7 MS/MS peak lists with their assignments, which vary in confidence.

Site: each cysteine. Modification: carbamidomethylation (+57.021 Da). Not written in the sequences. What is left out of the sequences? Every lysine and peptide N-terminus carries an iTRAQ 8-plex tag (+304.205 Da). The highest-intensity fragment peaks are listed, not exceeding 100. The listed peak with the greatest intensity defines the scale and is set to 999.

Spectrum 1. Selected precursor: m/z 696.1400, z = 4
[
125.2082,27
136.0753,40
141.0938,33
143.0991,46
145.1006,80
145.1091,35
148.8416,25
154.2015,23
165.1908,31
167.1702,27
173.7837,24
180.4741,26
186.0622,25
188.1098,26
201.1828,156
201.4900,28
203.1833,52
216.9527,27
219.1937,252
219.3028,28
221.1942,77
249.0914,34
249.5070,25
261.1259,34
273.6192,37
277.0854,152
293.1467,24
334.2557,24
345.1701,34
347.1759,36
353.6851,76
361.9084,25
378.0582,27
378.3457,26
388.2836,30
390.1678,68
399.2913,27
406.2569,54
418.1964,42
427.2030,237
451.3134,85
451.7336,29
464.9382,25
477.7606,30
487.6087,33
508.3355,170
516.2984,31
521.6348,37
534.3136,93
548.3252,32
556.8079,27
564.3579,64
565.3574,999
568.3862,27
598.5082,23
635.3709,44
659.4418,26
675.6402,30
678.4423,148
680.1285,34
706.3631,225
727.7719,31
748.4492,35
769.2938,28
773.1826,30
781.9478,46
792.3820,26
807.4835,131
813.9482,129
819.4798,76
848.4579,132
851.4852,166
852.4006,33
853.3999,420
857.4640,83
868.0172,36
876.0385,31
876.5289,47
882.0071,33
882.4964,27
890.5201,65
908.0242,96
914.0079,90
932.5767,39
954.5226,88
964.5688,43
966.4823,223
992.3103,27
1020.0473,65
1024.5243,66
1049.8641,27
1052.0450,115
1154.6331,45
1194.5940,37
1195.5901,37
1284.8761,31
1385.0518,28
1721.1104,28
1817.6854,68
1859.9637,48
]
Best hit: TQGDM[Oxidation]ILDKSLM[Oxidation]ELGGK with an M+1 precursor [99%]
Chemical formula: C98[13C]21H206N29[15N]3O38S2
Peaks accounted for: 451.3134 y1, 508.3355 y2, 565.3574 y3, 678.4423 y4, 807.4835 y5, 954.5226 y6, 477.7606 y6^2, 1154.6331 y8, 851.4852 y10^2, 908.0242 y11^2, 964.5688 y12^2, 406.2569 b1, 534.3136 b2, 706.3631 b4, 853.3999 b5, 966.4823 b6, 1194.5940 b8, 813.9482 b9^2, 857.4640 b10^2, 914.0079 b11^2, 1052.0450 b13^2, 548.3252 y3-NH3, 890.5201 y6-CH4SO, 819.4798 y10-CH4SO^2, 932.5767 y12-CH4SO^2, 516.2984 b2-H2O, 848.4579 b10-H2O^2, 249.0914 internal-M[Oxidation]E-CO, 261.1259 internal-M[Oxidation]I, 277.0854 internal-M[Oxidation]E, 390.1678 internal-LM[Oxidation]E, 635.3709 internal-DKS, 748.4492 internal-LDKS, 1195.5901 b8 iso1

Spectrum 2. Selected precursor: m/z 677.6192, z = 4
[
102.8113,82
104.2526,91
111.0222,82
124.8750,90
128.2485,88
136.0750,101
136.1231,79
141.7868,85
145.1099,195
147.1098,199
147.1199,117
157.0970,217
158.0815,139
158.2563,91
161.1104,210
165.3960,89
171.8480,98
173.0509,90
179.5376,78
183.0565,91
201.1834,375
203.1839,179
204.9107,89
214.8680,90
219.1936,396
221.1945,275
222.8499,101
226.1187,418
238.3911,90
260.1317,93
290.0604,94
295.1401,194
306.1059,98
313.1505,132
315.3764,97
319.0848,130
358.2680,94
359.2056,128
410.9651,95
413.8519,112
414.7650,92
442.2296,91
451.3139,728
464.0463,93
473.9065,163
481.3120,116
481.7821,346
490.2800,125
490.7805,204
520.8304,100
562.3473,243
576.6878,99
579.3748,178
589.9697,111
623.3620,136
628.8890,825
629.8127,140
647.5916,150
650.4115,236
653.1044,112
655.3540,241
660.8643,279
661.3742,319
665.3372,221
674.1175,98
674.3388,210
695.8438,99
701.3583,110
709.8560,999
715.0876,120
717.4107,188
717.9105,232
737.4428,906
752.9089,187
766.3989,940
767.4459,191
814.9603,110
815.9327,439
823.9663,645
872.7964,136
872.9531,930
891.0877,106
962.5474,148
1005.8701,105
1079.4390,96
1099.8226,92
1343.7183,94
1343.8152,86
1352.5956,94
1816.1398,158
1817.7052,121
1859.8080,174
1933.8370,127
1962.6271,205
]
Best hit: ALHRES[Phospho]PTAAIVNPQSAQK with an M+1 precursor [98%]
Chemical formula: C100[13C]14H193N34[15N]2O37P
Peaks accounted for: 451.3139 y1, 579.3748 y2, 650.4115 y3, 737.4428 y4, 962.5474 y6, 481.7821 y6^2, 814.9603 y13^2, 674.3388 b9^2, 709.8560 b10^2, 766.3989 b11^2, 815.9327 b12^2, 872.9531 b13^2, 562.3473 y2-NH3, 490.7805 b6-H3PO4^2, 629.8127 b8-H2O^2, 665.3372 b9-H2O^2, 660.8643 b10-H3PO4^2, 717.4107 b11-H3PO4^2, 823.9663 b13-H3PO4^2, 226.1187 internal-PQ, 295.1401 internal-PQS-H2O, 313.1505 internal-PQS, 661.3742 b10-H3PO4^2 iso1, 717.9105 b11-H3PO4^2 iso1

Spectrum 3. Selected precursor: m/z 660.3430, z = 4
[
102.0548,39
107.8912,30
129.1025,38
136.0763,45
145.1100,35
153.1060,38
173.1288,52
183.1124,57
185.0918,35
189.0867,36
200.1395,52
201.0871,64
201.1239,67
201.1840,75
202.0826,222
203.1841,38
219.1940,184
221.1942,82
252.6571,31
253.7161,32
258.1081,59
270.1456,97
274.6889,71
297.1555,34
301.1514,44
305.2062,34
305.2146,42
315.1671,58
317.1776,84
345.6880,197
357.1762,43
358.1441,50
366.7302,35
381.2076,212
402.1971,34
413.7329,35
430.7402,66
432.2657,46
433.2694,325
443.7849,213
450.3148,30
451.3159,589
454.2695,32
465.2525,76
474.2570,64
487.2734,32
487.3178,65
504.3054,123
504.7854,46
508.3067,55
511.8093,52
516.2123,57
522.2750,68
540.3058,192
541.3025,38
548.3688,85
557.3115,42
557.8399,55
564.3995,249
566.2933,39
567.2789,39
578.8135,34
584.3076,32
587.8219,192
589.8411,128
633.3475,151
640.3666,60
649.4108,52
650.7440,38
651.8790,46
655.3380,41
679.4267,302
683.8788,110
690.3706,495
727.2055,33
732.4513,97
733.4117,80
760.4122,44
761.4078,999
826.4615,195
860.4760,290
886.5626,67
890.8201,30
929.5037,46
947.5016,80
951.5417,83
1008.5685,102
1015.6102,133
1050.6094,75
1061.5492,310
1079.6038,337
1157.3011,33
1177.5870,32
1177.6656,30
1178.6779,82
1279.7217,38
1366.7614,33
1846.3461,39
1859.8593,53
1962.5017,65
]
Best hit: QAEGAVSNLSTVAS[Phospho]LM[Oxidation]DLK [99%]
Chemical formula: C95[13C]14H189N28[15N]2O40PS
Peaks accounted for: 451.3159 y1, 564.3995 y2, 679.4267 y3, 826.4615 y4, 413.7329 y4^2, 1177.5870 y7, 433.2694 b1, 504.3054 b2, 633.3475 b3, 690.3706 b4, 761.4078 b5, 860.4760 b6, 947.5016 b7, 1061.5492 b8, 1008.5685 y6-H3PO4, 504.7854 y6-H3PO4^2, 1079.6038 y7-H3PO4, 540.3058 y7-H3PO4^2, 1178.6779 y8-H3PO4, 589.8411 y8-H3PO4^2, 1279.7217 y9-H3PO4, 640.3666 y9-H3PO4^2, 1366.7614 y10-H3PO4, 683.8788 y10-H3PO4^2, 929.5037 b7-H2O, 733.4117 a5, 173.1288 internal-LS-CO, 183.1124 internal-LS-H2O, 189.0867 internal-ST, 201.0871 internal-AE, 201.1239 internal-LS, 202.0826 internal-SN, 258.1081 internal-AEG, 297.1555 internal-SNL-H2O, 301.1514 internal-VSN, 315.1671 internal-SNL, 357.1762 internal-EGAV, 402.1971 internal-SNLS, 102.0548 imm E, 305.2146 intact tag

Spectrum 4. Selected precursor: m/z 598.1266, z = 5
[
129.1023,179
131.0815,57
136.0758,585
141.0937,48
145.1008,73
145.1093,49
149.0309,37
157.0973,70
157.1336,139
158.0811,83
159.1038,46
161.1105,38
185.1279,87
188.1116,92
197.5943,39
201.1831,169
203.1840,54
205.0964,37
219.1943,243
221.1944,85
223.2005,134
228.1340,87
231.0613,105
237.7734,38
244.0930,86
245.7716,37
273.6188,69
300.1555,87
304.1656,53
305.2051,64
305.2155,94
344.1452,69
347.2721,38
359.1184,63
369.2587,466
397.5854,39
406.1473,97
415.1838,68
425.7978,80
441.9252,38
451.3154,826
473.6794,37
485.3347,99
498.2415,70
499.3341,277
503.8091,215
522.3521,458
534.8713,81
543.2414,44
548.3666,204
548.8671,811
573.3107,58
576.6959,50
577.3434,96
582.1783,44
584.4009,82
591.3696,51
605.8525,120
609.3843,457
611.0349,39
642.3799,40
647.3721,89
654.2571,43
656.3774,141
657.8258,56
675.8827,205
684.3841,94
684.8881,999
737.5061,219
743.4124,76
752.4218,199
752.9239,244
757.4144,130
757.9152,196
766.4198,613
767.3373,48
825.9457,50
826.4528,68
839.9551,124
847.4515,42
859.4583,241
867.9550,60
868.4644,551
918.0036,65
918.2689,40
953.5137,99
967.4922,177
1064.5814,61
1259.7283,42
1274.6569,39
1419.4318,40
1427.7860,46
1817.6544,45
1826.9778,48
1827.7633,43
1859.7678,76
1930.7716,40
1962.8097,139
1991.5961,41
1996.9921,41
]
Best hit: KPGDFGTGYFGVALDDQSAK with an M+1 precursor [99%]
Chemical formula: C114[13C]21H209N32[15N]3O40
Peaks accounted for: 451.3154 y1, 522.3521 y2, 609.3843 y3, 967.4922 y6, 737.5061 b1, 369.2587 b1^2, 503.8091 b4^2, 577.3434 b5^2, 605.8525 b6^2, 656.3774 b7^2, 684.8881 b8^2, 766.4198 b9^2, 839.9551 b10^2, 868.4644 b11^2, 918.0036 b12^2, 953.5137 b13^2, 591.3696 y3-H2O, 647.3721 b7-H2O^2, 675.8827 b8-H2O^2, 757.4144 b9-H2O^2, 757.9152 b9-NH3^2, 859.4583 b11-H2O^2, 129.1023 internal-GV-CO, 157.0973 internal-GV, 157.1336 internal-AL-CO, 185.1279 internal-AL, 205.0964 internal-FG, 228.1340 internal-GVA, 231.0613 internal-DD, 244.0930 internal-DQ, 300.1555 internal-ALD, 304.1656 internal-FGV, 344.1452 internal-LDD, 359.1184 internal-DDQ, 415.1838 internal-ALDD, 136.0758 imm Y, 305.2155 intact tag

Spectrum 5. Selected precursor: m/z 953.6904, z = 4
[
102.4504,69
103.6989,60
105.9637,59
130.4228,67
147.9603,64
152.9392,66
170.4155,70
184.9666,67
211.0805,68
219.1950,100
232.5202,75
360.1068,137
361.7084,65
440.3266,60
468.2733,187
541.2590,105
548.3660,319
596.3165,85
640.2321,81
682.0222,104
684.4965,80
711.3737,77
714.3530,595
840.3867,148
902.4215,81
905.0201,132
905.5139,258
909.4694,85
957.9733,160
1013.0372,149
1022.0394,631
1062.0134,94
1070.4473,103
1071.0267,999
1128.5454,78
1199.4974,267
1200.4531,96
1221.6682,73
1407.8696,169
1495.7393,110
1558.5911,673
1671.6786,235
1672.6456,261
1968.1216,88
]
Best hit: not identified

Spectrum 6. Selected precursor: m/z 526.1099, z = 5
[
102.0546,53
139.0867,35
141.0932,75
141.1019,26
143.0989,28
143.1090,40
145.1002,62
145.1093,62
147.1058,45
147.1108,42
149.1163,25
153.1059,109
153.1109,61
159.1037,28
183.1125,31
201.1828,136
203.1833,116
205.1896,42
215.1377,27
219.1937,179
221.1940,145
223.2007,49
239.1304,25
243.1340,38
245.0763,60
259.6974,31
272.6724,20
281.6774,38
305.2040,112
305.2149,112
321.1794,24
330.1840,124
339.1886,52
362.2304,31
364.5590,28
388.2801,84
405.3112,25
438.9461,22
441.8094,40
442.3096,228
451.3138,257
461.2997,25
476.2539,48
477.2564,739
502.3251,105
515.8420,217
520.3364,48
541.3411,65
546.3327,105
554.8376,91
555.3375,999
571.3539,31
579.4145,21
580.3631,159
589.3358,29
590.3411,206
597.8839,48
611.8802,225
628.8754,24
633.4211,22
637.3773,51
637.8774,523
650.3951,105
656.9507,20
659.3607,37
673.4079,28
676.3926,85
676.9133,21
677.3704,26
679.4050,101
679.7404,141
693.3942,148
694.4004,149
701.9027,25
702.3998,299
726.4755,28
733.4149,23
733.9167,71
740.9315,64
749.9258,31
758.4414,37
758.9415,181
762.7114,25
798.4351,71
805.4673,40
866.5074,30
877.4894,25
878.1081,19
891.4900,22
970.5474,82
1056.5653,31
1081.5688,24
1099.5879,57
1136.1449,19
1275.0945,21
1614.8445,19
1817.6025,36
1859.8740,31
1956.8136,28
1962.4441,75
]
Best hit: GDISKLEDEFKK with an M+1 precursor [99%]
Chemical formula: C90[13C]28H197N27[15N]4O34
Peaks accounted for: 451.3138 y1, 442.3096 y2^2, 515.8420 y3^2, 580.3631 y4^2, 637.8774 y5^2, 702.3998 y6^2, 758.9415 y7^2, 650.3951 y8^3, 679.4050 y9^3, 362.2304 b1, 477.2564 b2, 590.3411 b3, 677.3704 b4, 555.3375 b5^2, 611.8802 b6^2, 676.3926 b7^2, 733.9167 b8^2, 798.4351 b9^2, 571.3539 y4-H2O^2, 628.8754 y5-H2O^2, 693.3942 y6-H2O^2, 749.9258 y7-H2O^2, 659.3607 b4-H2O, 546.3327 b5-H2O^2, 215.1377 internal-LE-CO, 243.1340 internal-LE, 245.0763 internal-ED, 502.3251 internal-SK-H2O, 520.3364 internal-SK, 633.4211 internal-ISK, 102.0546 imm E, 305.2149 intact tag, 679.7404 y9^3 iso1

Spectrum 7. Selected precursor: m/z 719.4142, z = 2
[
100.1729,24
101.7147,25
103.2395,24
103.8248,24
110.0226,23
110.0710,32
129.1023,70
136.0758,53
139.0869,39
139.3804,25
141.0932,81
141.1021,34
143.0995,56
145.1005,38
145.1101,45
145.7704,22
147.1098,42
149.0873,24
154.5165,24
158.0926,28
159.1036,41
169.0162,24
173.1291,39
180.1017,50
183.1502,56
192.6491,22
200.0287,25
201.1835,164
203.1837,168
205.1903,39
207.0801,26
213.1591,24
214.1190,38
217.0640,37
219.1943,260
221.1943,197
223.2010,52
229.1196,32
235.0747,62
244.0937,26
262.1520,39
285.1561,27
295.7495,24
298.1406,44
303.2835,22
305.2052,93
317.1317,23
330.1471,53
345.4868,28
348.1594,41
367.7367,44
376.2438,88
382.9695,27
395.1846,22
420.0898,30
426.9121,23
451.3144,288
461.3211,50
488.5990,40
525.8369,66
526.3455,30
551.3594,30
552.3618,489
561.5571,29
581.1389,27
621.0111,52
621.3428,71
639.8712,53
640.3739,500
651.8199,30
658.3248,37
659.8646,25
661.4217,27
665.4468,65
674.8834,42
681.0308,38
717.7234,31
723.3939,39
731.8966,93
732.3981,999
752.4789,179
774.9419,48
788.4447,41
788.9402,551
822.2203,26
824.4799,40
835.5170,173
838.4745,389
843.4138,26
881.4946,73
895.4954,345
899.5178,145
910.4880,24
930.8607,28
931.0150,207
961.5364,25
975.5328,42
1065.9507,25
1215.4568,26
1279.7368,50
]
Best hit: not identified

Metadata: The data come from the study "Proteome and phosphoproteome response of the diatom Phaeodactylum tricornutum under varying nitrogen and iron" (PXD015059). This one is from Phaeodactylum tricornutum. The diatom Phaeodactylum tricornutum was grown under varying iron levels over a diel cycle, or under short-term nitrogen changes with different nitrogen sources. The proteome and phosphoproteome were profiled with iTRAQ labelling to find phosphorylation changes tied to nutrient status. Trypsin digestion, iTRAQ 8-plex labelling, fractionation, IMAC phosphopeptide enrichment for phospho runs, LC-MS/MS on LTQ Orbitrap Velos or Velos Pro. MS instrument: LTQ Orbitrap Velos.